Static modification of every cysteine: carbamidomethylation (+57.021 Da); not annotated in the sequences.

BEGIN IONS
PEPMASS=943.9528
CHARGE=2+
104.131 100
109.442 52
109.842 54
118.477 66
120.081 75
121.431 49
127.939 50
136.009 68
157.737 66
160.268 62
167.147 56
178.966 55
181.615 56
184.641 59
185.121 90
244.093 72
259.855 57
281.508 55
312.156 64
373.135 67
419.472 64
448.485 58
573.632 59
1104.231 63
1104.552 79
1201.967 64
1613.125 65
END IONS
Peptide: DQEPDVVQALLQDSSDK
Estimated confidence: tentative, 60%
Marked peaks:
| m/z | ion |
|---|---|
| 1104.552 | y10 |
| 244.093 | b2 |
| 373.135 | b3 |

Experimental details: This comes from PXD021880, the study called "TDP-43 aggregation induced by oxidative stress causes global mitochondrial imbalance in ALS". The sample was obtained from Mus musculus. Protein digestion was performed with trypsin. Spectrometer: Q Exactive HF. Peaks come from MaxQuant's processed lists, in which most multiply charged fragments are given as 1+.